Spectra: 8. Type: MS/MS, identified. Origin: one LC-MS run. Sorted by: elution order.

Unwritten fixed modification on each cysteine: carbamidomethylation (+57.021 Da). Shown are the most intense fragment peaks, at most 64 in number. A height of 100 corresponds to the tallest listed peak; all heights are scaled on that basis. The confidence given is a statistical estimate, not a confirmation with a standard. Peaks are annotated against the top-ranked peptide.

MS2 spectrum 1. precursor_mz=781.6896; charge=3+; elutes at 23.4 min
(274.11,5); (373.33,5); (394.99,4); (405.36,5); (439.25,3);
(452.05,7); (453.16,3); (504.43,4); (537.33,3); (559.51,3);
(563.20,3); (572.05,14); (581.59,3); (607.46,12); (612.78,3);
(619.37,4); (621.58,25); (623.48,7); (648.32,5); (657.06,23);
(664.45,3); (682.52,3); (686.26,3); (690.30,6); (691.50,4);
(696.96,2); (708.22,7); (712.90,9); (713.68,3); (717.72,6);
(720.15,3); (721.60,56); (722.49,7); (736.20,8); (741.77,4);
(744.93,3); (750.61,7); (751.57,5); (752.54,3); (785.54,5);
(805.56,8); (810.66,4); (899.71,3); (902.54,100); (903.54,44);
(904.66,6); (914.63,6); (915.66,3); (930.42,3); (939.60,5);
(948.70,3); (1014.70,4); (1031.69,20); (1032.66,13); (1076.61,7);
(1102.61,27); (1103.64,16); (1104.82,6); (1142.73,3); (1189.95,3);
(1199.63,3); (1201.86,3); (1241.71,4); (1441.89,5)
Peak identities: 405.36 is y3 | 504.43 is y4 | 619.37 is y5 | 805.56 is y7 | 902.54 is y8 | 1031.69 is y9 | 1102.61 is y10 | 1201.86 is y11 | 785.54 is b8 | 914.63 is b9 | 1142.73 is b12 | 572.05 is b12(2+) | 1241.71 is b13 | 621.58 is b13(2+) | 657.06 is b14(2+) | 1441.89 is b15 | 721.60 is b15(2+) | 903.54 is y8 13C | 915.66 is b9 13C | 1032.66 is y9 13C | 1103.64 is y10 13C
Match: APEHGHGVEGGNVAEPDADVTER (very high)

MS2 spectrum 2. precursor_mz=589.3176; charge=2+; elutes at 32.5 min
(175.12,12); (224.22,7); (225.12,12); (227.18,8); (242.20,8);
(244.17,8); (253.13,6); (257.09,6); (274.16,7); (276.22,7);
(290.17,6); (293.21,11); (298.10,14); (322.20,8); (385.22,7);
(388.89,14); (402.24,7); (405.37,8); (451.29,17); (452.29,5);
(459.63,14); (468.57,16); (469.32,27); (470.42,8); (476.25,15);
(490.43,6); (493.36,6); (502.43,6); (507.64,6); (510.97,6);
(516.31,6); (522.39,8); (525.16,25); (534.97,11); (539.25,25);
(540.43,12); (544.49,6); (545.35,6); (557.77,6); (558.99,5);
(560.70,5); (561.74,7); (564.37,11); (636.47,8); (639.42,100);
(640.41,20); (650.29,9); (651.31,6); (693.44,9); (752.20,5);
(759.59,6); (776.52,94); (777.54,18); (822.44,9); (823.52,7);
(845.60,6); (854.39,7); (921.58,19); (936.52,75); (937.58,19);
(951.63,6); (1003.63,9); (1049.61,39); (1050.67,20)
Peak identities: 175.12 is y1 | 322.20 is y2 | 469.32 is y3 | 639.42 is y5 | 776.52 is y6 | 388.89 is y6(2+) | 936.52 is y7 | 1049.61 is y8 | 242.20 is b2 | 402.24 is b3 | 539.25 is b4 | 1003.63 is b8 | 451.29 is y3-H2O | 564.37 is y4-H2O | 224.22 is b2-H2O | 225.12 is b2-NH3 | 385.22 is b3-NH3 | 522.39 is b4-NH3 | 470.42 is y3 13C | 640.41 is y5 13C | 777.54 is y6 13C | 937.58 is y7 13C | 1050.67 is y8 13C
Match: KLCHGLFFR (very high)

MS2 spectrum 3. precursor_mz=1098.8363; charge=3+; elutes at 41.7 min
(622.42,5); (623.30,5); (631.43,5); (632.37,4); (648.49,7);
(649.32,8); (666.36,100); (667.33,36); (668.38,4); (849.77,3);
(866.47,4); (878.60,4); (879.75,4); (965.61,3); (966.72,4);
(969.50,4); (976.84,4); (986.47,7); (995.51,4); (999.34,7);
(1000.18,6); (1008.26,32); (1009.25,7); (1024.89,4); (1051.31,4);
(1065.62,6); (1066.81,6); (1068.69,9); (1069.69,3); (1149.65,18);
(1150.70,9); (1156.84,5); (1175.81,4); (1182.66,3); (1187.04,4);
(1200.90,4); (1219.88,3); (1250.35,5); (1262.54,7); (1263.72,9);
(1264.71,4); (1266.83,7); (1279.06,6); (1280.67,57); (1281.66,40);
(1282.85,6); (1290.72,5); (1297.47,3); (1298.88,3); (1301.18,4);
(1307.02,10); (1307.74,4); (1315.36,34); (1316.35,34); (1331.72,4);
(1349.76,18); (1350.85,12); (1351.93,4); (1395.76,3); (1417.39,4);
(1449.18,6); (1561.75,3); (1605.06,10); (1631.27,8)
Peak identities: 666.36 is y5 | 878.60 is y7 | 965.61 is y8 | 1149.65 is y10 | 1008.26 is y19(2+) | 1065.62 is y20(2+) | 1068.69 is b11 | 1280.67 is b13 | 995.51 is b21(2+) | 1315.36 is b27(2+) | 648.49 is y5-H2O | 1263.72 is b13-NH3 | 1349.76 is b14-H2O | 1307.02 is b27-NH3(2+) | 667.33 is y5 13C | 1069.69 is b11 13C | 1150.70 is y10 13C | 1264.71 is b13-NH3 13C | 1281.66 is b13 13C | 1350.85 is b14-H2O 13C
Match: NTGSSGSSSFRPDSSGHGGNIRPSSPDWGTFR (high)

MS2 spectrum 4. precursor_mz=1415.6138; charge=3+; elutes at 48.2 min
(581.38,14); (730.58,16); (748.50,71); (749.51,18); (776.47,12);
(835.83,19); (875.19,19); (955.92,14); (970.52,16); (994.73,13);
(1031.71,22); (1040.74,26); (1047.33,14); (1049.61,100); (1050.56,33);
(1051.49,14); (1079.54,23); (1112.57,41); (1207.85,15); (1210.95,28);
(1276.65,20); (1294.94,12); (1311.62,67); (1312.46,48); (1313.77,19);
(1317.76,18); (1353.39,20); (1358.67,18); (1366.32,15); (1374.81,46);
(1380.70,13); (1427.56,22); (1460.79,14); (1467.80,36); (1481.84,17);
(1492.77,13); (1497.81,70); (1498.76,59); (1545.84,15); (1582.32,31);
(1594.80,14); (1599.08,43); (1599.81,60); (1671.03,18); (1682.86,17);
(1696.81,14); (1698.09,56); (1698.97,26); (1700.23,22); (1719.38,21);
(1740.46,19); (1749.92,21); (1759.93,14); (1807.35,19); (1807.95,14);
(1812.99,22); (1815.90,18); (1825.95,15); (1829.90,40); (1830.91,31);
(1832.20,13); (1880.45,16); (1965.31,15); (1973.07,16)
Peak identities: 748.50 is y6 | 1049.61 is y8 | 1311.62 is y10 | 1497.81 is y12 | 835.83 is y14(2+) | 1829.90 is y15 | 1112.57 is y29(3+) | 1040.74 is b10 | 1698.09 is b16 | 1825.95 is b17 | 1374.81 is b26(2+) | 1467.80 is b28(2+) | 730.58 is y6-H2O | 1031.71 is y8-H2O | 1481.84 is b14-H2O | 1807.95 is b17-H2O | 1682.86 is b31-H2O(2+) | 1740.46 is b32-H2O(2+) | 1210.95 is y21(2+) or y32(3+) | 1599.08 is b30(2+) or b15 | 749.51 is y6 13C | 1050.56 is y8 13C | 1312.46 is y10 13C | 1498.76 is y12 13C | 1698.97 is b16 13C | 1830.91 is y15 13C
Match: TVTNAEGHTETTKEVVKSEDGSDCGDADFDWDHTFSTR (high)

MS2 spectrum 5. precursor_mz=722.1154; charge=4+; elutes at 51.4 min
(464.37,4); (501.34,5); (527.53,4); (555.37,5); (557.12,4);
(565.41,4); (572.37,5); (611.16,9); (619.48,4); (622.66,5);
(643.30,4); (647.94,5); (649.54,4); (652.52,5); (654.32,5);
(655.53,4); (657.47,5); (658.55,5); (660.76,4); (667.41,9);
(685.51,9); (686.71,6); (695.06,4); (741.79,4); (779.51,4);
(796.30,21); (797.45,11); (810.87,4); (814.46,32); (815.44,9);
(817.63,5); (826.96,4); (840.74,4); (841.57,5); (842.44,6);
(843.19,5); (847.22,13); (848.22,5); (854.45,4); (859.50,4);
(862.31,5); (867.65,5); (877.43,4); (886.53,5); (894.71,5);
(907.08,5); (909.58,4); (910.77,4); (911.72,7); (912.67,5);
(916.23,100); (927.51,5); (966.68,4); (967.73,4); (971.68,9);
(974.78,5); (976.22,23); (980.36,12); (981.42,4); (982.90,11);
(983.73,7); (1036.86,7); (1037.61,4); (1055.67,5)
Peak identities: 916.23 is y16(2+) | 611.16 is y16(3+) | 980.36 is y17(2+) | 501.34 is b5 | 572.37 is b6 | 685.51 is b7 | 814.46 is b8 | 927.51 is b9 | 1055.67 is b10 | 667.41 is b7-H2O | 815.44 is b8 13C
Match: TQDGVALEIQPLNSQEGIDSEEKEKK (high)

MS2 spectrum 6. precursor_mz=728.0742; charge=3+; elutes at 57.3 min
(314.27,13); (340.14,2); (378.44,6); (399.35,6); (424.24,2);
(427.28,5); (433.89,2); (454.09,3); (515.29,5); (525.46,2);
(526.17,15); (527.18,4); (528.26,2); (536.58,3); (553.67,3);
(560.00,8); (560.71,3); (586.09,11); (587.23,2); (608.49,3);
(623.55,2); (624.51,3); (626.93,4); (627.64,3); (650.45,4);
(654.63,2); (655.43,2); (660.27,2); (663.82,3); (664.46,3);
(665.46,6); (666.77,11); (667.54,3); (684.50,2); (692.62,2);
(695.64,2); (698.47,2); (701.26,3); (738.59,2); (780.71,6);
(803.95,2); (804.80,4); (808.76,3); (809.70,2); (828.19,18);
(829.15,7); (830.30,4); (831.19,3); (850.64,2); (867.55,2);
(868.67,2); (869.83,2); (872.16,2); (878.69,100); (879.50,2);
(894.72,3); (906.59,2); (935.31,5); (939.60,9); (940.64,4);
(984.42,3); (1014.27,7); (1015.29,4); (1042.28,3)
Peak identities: 666.77 is y12(2+) | 878.69 is y16(2+) | 586.09 is y16(3+) | 314.27 is b3 | 427.28 is b4 | 850.64 is b8
Match: VDVIPVNLPGEHGQRLPVSR (high)

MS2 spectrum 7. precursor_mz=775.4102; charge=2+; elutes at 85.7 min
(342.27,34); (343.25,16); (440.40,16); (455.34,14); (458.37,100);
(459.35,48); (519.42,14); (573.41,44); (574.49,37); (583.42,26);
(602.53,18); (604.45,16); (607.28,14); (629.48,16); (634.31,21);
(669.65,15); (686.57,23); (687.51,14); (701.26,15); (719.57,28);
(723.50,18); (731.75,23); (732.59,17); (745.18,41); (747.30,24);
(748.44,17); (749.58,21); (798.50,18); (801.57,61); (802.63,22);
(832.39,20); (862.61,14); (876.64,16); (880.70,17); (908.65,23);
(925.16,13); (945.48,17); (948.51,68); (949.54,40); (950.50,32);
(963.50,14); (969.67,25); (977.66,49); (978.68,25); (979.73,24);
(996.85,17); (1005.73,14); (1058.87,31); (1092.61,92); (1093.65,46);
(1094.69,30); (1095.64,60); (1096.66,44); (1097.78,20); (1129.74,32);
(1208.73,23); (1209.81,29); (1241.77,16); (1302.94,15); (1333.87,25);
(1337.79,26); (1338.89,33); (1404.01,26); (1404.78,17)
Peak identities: 458.37 is y4 | 573.41 is y5 | 686.57 is y6 | 801.57 is y7 | 948.51 is y8 | 1095.64 is y9 | 1208.73 is y10 | 1337.79 is y11 | 669.65 is y11(2+) | 342.27 is b3 | 455.34 is b4 | 602.53 is b5 | 749.58 is b6 | 977.66 is b8 | 1092.61 is b9 | 440.40 is y4-H2O | 802.63 is y7 13C | 949.54 is y8 13C | 978.68 is b8 13C | 1093.65 is b9 13C | 1096.66 is y9 13C
Match: IVELFM[Oxidation]DLDPLTK (very high)

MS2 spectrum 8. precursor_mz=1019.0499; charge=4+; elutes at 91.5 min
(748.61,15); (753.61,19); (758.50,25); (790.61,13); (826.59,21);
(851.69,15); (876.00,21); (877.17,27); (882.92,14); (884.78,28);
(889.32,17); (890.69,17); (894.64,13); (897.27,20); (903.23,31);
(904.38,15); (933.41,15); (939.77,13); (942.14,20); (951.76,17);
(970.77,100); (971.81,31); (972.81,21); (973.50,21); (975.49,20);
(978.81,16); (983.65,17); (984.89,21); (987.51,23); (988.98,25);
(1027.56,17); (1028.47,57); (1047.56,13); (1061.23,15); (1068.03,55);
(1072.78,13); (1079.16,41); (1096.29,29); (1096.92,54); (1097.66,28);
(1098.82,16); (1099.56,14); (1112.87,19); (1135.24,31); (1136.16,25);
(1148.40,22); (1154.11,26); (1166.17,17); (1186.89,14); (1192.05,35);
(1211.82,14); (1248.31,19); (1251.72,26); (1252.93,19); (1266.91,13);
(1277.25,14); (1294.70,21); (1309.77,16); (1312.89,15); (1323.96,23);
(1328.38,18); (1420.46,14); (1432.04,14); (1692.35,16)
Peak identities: 758.50 is y6 | 1211.82 is y10 | 1312.89 is y11 | 884.78 is y16(2+) | 970.77 is y18(2+) | 1028.47 is y19(2+) | 1135.24 is y21(2+) | 1192.05 is y22(2+) | 1248.31 is y23(2+) | 826.59 is b7 | 1251.72 is b12 | 903.23 is b17(2+) | 1068.03 is b20(2+) | 1096.29 is b21(2+) | 1432.04 is b28(2+)
Match: ANREELLPAGSITLIILLTDGDPTAGETDPLKIQENVR (high)

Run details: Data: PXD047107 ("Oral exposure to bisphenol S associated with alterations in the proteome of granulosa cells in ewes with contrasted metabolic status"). Organism: Ovis aries. Experimental condition: strain: Ile-de-France; material: granulosa cells from preovulatory follicles; fraction: gel band 1. Proteolysis: trypsin. Instrument | LTQ Orbitrap Velos. Low-resolution MS/MS; allow 0.5 m/z on fragment masses.